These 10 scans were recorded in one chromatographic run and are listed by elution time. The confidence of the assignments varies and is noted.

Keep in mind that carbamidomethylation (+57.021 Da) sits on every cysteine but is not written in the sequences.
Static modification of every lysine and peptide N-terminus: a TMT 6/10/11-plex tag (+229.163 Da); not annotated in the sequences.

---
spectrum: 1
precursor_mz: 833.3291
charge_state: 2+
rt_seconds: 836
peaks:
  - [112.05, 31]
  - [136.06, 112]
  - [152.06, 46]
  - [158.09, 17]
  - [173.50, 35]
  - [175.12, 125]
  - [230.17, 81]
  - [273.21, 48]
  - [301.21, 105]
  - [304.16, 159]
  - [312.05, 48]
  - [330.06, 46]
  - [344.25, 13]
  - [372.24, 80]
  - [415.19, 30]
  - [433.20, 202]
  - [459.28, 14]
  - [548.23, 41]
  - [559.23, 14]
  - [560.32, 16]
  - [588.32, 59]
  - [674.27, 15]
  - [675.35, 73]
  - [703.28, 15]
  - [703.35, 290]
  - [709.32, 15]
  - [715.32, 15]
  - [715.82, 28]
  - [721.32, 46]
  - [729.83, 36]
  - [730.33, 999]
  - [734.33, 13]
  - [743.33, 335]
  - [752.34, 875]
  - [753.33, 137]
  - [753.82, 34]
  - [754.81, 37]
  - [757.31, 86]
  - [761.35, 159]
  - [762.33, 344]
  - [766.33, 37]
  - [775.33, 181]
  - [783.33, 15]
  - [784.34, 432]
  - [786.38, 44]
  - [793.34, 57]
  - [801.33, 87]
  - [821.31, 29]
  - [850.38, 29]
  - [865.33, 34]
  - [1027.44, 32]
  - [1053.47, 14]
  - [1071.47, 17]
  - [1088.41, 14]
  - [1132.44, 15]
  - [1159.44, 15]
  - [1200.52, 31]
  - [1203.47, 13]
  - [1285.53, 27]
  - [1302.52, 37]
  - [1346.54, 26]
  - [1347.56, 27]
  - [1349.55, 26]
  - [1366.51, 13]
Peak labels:
y1: 175.12
y2: 304.16
y3: 433.20
y4: 548.23
b1: 301.21
b2: 372.24
b3: 459.28
b4: 588.32
b5: 703.35
b6: 850.38
y1-NH3: 158.09
y3-H2O: 415.19
y7-H3PO4: 865.33
b6-CH4SO: 786.38
a1: 273.21
a2: 344.25
a4: 560.32
a5: 675.35
prec-H3PO4++: 784.34
prec-CH4SO++: 801.33
intact tag: 230.17
Interpretation: AASEDM[Oxidation]TS[Phospho]DEER (confidence 70%); AASEDM[Oxidation]T[Phospho]SDEER (confidence 25%)
Same sequence; the site is what is uncertain.

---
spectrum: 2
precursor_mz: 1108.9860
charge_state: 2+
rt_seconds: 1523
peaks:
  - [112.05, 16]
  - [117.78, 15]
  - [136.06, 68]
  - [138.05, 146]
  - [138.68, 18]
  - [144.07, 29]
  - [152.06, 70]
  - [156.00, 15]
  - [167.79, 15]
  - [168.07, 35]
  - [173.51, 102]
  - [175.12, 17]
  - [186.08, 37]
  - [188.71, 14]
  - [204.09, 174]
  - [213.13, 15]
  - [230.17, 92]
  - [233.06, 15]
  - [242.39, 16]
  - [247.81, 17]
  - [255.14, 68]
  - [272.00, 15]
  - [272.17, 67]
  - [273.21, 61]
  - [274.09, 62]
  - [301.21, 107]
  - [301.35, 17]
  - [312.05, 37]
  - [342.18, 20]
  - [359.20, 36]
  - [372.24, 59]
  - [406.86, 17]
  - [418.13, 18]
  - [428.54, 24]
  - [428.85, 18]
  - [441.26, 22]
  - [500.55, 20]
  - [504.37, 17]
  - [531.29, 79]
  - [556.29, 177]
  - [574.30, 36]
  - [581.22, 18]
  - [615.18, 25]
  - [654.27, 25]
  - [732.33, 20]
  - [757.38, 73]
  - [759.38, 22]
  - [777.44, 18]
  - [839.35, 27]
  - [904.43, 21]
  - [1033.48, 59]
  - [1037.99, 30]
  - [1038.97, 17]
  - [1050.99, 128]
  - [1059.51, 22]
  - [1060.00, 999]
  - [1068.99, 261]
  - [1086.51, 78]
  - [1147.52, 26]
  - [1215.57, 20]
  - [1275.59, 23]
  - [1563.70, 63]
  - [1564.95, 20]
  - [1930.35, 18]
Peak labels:
y1: 175.12
y2: 272.17
y3: 359.20
y5: 531.29
y7: 757.38
y10: 1086.51
y11: 1215.57
y14: 1563.70
b1: 301.21
b2: 372.24
b4: 654.27
b6: 839.35
y2-NH3: 255.14
y3-NH3: 342.18
b3-H3PO4: 441.26
b4-H3PO4: 556.29
b7-H3PO4: 904.43
b8-H3PO4: 1033.48
b9-H3PO4: 1147.52
b10-H3PO4: 1275.59
a1: 273.21
prec-H3PO4++: 1060.00
intact tag: 230.17
Interpretation: AAS[Phospho]DGQYENQSPEATSPR (confidence 99%)
Modifications: phosphorylation on S3
Elemental formula: C85[13C]4H139N25[15N]O38P
Cleavages seen: 11 of 17
Order not fixed by the main ion series: S3-D4, G5-Q6, N9-S11, P12-E13, A14-T15

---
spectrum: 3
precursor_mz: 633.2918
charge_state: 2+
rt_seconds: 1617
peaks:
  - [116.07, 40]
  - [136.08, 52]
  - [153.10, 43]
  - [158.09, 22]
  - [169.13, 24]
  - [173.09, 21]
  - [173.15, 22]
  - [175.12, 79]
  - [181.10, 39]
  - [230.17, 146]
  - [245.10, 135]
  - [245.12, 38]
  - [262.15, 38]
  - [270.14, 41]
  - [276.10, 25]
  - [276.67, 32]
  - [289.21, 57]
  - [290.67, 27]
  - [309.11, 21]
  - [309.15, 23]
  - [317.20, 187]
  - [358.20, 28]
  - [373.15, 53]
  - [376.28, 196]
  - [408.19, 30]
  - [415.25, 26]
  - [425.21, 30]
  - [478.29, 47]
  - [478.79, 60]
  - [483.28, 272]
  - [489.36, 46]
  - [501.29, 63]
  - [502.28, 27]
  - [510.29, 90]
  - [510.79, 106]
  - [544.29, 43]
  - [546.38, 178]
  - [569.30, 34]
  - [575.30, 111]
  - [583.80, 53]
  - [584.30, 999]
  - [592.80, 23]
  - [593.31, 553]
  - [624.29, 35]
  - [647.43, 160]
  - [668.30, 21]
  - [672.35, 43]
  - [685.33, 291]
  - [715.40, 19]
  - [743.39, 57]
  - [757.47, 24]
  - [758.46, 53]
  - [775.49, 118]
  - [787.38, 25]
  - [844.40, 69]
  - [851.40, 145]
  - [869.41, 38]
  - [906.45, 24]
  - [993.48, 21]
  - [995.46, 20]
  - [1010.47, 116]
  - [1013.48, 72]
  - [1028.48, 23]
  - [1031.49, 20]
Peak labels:
y1: 175.12
y2: 262.15
y3: 425.21
y5: 685.33
b1: 317.20
y1-NH3: 158.09
y2-NH3: 245.12
y3-NH3: 408.19
y5-NH3: 668.30
y7-H3PO4: 851.40
b3-H3PO4: 483.28
b5-H3PO4: 743.39
b6-H3PO4: 906.45
b7-H3PO4: 993.48
a1: 289.21
prec-H3PO4++: 584.30
prec-H2O++: 624.29
Y immonium: 136.08
intact tag: 230.17
Interpretation: SPS[Phospho]PYYSR (confidence 95%)
Modifications: phosphorylation on S3
Elemental formula: C51[13C]4H82N12[15N]O19P
Cleavages seen: 5 of 7
Order not fixed by the main ion series: P2-S3, P4-Y5

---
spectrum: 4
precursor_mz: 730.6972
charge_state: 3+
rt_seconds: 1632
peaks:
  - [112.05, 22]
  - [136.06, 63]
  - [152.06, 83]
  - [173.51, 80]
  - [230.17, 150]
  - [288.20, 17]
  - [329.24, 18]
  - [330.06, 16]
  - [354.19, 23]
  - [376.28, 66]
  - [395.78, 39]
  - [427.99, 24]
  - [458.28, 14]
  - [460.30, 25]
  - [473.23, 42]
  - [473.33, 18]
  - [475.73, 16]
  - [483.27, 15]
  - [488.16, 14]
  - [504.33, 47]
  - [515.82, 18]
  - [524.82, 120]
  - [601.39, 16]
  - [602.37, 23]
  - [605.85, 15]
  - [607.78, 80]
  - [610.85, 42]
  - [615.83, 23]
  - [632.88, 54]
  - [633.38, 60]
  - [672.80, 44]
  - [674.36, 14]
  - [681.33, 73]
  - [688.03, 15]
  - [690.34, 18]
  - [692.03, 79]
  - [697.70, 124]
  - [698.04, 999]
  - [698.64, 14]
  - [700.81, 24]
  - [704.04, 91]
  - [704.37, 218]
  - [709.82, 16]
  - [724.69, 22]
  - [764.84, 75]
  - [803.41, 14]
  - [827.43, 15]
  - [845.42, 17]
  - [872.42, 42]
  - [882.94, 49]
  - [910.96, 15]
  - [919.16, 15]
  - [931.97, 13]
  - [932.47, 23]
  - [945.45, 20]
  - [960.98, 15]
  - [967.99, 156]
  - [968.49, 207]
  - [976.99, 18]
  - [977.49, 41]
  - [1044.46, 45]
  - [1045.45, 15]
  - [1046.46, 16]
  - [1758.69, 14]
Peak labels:
y1: 376.28
y3++: 395.78
y4++: 460.30
y5++: 524.82
y7++: 610.85
b1: 329.24
b2: 458.28
b4: 674.36
b5: 803.41
y5-H2O++: 515.82
b6-H3PO4: 872.42
b8-H3PO4: 1044.46
prec-H3PO4+++: 698.04
prec-H2O+++: 724.69
intact tag: 230.17
Interpretation: VESEES[Phospho]GDEEGKK (confidence 99%)
Modifications: phosphorylation on S6
Elemental formula: C80[13C]12H152N18[15N]3O37P
Cleavages seen: 9 of 12
Order not fixed by the main ion series: S3-E4, G7-D8, G11-K12

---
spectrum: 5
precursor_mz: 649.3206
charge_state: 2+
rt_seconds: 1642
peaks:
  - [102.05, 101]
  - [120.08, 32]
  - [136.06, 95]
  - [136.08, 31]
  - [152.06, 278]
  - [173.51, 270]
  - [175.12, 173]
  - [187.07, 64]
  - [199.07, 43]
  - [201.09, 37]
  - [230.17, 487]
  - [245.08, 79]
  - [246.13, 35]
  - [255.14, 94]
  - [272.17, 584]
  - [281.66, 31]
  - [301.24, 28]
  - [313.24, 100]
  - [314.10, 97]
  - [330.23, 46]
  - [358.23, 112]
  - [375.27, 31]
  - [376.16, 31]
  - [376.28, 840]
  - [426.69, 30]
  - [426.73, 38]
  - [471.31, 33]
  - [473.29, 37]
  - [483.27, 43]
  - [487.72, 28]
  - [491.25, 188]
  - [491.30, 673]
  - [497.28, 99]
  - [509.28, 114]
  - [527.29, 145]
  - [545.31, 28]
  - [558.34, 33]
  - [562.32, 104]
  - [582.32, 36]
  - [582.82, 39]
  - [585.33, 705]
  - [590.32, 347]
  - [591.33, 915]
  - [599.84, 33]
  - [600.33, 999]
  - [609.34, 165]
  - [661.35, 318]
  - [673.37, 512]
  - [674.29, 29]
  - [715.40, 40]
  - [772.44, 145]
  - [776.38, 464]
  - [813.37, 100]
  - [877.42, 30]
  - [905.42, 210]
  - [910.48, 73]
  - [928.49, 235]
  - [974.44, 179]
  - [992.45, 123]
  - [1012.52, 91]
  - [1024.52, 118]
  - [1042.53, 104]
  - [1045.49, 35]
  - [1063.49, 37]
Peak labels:
y1: 175.12
y2: 272.17
b1: 358.23
b2: 471.31
b3: 558.34
b4: 673.37
b5: 772.44
y2-NH3: 255.14
y5-H3PO4: 527.29
b7-H3PO4: 928.49
a1: 330.23
prec-H3PO4++: 600.33
intact tag: 230.17
Interpretation: QLSDVSS[Phospho]PR (confidence 95%)
Modifications: phosphorylation on S7
Elemental formula: C48[13C]4H90N14[15N]O21P
Cleavages seen: 7 of 8
Order not fixed by the main ion series: S6-S7

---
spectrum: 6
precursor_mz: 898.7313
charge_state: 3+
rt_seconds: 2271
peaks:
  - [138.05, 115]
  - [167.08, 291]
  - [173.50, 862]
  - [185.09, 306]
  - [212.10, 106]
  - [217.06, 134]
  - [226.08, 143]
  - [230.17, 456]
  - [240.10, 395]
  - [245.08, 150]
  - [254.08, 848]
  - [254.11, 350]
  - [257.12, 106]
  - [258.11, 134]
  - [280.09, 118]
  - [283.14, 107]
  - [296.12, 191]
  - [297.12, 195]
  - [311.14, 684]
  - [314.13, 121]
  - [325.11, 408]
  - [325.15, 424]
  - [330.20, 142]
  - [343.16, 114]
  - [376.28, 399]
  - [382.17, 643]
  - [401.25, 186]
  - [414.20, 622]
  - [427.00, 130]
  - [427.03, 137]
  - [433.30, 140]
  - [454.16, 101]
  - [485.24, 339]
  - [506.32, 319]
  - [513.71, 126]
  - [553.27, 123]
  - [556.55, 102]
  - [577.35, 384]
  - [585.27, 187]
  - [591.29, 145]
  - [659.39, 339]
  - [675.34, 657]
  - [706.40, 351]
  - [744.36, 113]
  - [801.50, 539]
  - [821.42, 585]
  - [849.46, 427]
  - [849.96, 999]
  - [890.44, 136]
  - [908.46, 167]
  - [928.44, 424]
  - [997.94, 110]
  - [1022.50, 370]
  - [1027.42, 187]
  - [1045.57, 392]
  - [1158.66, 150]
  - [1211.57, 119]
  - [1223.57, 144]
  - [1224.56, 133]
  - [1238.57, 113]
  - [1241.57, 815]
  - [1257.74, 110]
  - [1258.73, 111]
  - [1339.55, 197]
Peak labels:
y6: 675.34
y9++: 513.71
y12: 1339.55
b2: 506.32
b3: 577.35
b4: 706.40
b5: 821.42
b6: 908.46
b7: 1022.50
y7-H3PO4: 744.36
y9-H3PO4: 928.44
y12-H3PO4: 1241.57
b6-H2O: 890.44
int PSE-H2O: 296.12
int PSE: 314.13
intact tag: 230.17
Interpretation: YLAEDSNM[Oxidation]SVPSEPSS[Phospho]PQSSTR (confidence 85%); YLAEDSNM[Oxidation]SVPSEPS[Phospho]SPQSSTR (confidence 5%)
Same sequence; the site is what is uncertain.
Modifications: oxidation on M8 and phosphorylation on S16
Elemental formula: C105[13C]4H174N28[15N]O46PS
Cleavages seen: 9 of 21
Order not fixed by the main ion series: Y1-L2, M8-V10, P11-E13, P14-S16, P17-R22

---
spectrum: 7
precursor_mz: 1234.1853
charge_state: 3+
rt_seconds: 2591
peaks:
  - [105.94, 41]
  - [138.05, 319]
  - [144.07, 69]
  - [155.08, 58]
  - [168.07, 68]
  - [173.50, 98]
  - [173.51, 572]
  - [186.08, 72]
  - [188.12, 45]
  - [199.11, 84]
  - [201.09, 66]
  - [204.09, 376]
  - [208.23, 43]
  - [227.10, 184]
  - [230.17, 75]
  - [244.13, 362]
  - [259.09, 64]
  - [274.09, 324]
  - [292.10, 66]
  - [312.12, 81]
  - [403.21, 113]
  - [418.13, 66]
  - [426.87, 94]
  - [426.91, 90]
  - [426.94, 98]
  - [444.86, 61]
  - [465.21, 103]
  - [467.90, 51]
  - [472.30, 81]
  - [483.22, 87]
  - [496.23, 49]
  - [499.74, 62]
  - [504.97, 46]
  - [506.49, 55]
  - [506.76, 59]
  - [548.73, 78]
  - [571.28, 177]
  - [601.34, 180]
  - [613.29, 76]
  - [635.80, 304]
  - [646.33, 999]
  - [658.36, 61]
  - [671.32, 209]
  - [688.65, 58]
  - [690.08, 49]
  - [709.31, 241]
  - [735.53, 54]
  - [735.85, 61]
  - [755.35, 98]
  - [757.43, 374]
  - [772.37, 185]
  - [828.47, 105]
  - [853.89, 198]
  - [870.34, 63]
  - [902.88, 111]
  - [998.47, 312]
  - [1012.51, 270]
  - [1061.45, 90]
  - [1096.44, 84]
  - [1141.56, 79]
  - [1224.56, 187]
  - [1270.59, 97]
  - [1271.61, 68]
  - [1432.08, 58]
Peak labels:
y2: 244.13
y6: 646.33
y10: 1096.44
y10++: 548.73
y18++: 902.88
b2: 472.30
b3: 601.34
b4: 658.36
b5: 757.43
b6: 828.47
y2-NH3: 227.10
y8-H3PO4: 772.37
y10-H3PO4: 998.47
y10-H3PO4++: 499.74
y12-H3PO4: 1224.56
y18-H3PO4++: 853.89
b8-H3PO4: 1012.51
b9-H3PO4: 1141.56
b10-H3PO4: 1270.59
int PG: 155.08
int EA: 201.09
int EE: 259.09
int PPAH: 403.21
int PGSGPS: 483.22
intact tag: 230.17
Interpretation: LEEGVAS[Phospho]DEEAEEAQPGSGPSPEPEGS[Phospho]PPAHPQ (confidence 90%)
Modifications: phosphorylation on S7 and phosphorylation on S27
Elemental formula: C146[13C]4H229N38[15N]O66P2
Cleavages seen: 9 of 32
Order not fixed by the main ion series: L1-E2, S7-Q15, P16-E23, P24-S27, P28-H31, P32-Q33

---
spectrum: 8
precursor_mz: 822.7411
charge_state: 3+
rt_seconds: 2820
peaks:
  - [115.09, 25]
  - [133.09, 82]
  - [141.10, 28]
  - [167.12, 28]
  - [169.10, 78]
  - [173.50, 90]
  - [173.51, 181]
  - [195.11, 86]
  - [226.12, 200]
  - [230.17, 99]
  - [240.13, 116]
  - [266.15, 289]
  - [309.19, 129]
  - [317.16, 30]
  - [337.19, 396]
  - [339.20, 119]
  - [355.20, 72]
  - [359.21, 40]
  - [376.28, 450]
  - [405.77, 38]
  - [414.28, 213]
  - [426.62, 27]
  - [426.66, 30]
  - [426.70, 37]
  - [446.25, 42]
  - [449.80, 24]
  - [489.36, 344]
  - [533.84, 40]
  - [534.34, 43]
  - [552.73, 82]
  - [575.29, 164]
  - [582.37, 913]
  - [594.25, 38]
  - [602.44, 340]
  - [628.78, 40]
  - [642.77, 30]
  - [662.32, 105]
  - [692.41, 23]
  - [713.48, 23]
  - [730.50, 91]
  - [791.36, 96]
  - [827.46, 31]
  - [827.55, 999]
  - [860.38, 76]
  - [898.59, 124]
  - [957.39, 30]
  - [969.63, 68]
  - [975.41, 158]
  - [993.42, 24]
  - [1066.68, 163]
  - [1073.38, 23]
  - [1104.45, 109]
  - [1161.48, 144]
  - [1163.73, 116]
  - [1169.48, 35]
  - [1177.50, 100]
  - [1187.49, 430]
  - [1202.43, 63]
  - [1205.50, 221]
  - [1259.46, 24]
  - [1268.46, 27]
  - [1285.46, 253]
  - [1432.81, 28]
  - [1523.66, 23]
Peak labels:
y1: 376.28
y2: 489.36
y3: 602.44
y4: 730.50
y5: 827.55
y5++: 414.28
y6: 898.59
y6++: 449.80
y7: 969.63
y8: 1066.68
y8++: 533.84
y9: 1163.73
y9++: 582.37
b1: 359.21
b2: 446.25
b3: 575.29
b4: 662.32
b5: 791.36
b7: 1073.38
b8: 1202.43
y4-NH3: 713.48
y5-NH3++: 405.77
b6-H3PO4: 860.38
b7-H3PO4: 975.41
b8-H3PO4: 1104.45
b9-H3PO4: 1205.50
b9-H2O: 1285.46
int PA-CO: 141.10
int PP-CO: 167.12
int PA: 169.10
int PP: 195.11
int PQ: 226.12
int PAA: 240.13
int PPA: 266.15
int PPAA: 337.19
int PQL: 339.20
intact tag: 230.17
y8++ 13C: 534.34
Interpretation: ESESES[Phospho]DETPPAAPQLIK (confidence 99%)
Modifications: phosphorylation on S6
Elemental formula: C97[13C]8H171N22[15N]2O41P
Cleavages seen: 16 of 17
Order not fixed by the main ion series: S6-D7

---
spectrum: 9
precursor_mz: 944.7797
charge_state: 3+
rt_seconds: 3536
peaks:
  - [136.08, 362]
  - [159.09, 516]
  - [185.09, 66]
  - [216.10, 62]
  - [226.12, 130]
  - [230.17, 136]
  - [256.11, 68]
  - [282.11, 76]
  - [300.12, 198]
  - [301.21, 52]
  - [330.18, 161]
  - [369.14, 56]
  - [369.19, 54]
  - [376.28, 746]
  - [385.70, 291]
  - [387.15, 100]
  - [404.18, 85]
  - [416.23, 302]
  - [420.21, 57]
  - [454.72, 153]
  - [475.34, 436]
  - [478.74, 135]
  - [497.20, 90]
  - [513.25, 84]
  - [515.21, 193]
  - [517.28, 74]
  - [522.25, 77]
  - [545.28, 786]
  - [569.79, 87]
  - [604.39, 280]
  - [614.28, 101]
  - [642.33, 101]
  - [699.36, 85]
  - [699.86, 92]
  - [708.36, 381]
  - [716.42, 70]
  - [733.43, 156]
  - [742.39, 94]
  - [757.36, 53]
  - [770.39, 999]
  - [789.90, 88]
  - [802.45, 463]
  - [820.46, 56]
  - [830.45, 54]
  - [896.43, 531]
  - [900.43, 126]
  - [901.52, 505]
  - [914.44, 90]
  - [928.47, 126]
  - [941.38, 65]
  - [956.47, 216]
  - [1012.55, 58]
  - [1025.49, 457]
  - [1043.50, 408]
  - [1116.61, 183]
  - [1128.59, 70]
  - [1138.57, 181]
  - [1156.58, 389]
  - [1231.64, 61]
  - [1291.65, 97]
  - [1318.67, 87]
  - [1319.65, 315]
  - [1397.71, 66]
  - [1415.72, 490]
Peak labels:
y1: 376.28
y2: 475.34
y3: 604.39
y4: 733.43
y5: 900.43
y11++: 757.36
b1: 301.21
b2: 416.23
b3: 545.28
b4: 642.33
b5: 770.39
b6: 956.47
b7: 1043.50
b8: 1156.58
b9: 1319.65
y5-H3PO4: 802.45
y6-H3PO4: 901.52
y8-H3PO4: 1116.61
y9-H3PO4: 1231.64
y10-H3PO4: 1318.67
y11-H3PO4: 1415.72
y11-H3PO4++: 708.36
y12-H3PO4++: 789.90
b7-H2O: 1025.49
b8-H2O: 1138.57
a3: 517.28
a5: 742.39
a6: 928.47
a8: 1128.59
a9: 1291.65
int PS: 185.09
int SQ: 216.10
int PQ: 226.12
int PSD-H2O: 282.11
int PSD: 300.12
int PSDS: 387.15
int PSDSQ: 515.21
int PSDSQV: 614.28
Y immonium: 136.08
W immonium: 159.09
intact tag: 230.17
Interpretation: ADEPQWSLYPSDSQVS[Phospho]EEVK (confidence 99%)
Modifications: phosphorylation on S16
Elemental formula: C116[13C]8H189N26[15N]2O45P
Cleavages seen: 14 of 19
Order not fixed by the main ion series: P10-V15

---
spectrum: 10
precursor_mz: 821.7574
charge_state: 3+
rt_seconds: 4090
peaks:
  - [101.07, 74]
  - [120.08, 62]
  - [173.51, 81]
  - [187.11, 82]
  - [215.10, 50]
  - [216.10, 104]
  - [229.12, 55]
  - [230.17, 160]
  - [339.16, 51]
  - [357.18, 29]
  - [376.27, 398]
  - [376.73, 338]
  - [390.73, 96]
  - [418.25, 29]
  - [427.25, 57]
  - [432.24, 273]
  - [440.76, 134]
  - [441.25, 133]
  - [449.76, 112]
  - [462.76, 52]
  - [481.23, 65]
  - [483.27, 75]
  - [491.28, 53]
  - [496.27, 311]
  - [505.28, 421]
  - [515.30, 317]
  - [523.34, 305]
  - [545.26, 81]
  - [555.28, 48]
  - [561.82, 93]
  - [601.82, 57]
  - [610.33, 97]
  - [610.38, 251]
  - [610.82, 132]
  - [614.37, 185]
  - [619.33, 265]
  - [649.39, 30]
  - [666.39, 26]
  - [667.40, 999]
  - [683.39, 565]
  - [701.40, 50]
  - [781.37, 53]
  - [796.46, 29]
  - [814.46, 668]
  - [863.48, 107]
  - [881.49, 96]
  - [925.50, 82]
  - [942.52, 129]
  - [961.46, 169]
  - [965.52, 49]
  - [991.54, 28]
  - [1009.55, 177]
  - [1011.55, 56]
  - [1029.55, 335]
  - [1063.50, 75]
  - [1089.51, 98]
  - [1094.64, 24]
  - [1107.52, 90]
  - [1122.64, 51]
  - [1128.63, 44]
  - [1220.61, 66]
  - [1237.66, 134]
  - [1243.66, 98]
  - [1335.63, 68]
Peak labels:
y1: 376.27
y2: 523.34
y3: 610.38
y4: 667.40
y5: 814.46
y6: 942.52
y7: 1029.55
y8: 1128.63
y9: 1243.66
b3: 515.30
b4: 614.37
b5: 781.37
b8: 1107.52
b9: 1220.61
b10: 1335.63
y4-H2O: 649.39
y5-H2O: 796.46
y6-NH3: 925.50
y6-H2O++: 462.76
y7-H2O: 1011.55
b5-H3PO4: 683.39
b7-H3PO4: 881.49
b7-H2O: 961.46
b8-H3PO4: 1009.55
b8-H2O: 1089.51
b9-H3PO4: 1122.64
b10-H3PO4: 1237.66
int VS: 187.11
int DV: 215.10
int SQ: 216.10
int ID: 229.12
int QID: 357.18
int PTQID: 555.28
Q immonium: 101.07
F immonium: 120.08
intact tag: 230.17
Interpretation: LGDVS[Phospho]PTQIDVSQFGSFK (confidence 99%)
Modifications: phosphorylation on S5
Elemental formula: C102[13C]8H174N23[15N]2O36P
Cleavages seen: 13 of 17
Order not fixed by the main ion series: L1-D3, P6-Q8

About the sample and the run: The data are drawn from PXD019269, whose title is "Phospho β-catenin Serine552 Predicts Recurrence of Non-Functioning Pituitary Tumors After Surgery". Organism of origin: Homo sapiens. Phosphoproteomic comparison of non-functioning pituitary neuroendocrine tumours grouped as non-invasive/non-recurrent, invasive and recurrent, aiming to find phosphorylation markers of recurrence after surgery. Tumour lysates were pooled per subgroup, TMT 4-plex labelled, combined, fractionated into 12 fractions and each fraction run in duplicate. Experimental condition: material: pituitary tumour tissue; clinical group: non-functioning pituitary tumour; extract: TiO2 phosphopeptide enrichment; tmt channels: non-invasive/non-recurrent (126), invasive (127, 129), recurrent (130); fraction: bRPLC fraction 9. Peptides were produced with trypsin as the protease. Run on LTQ Orbitrap, fragmented with HCD.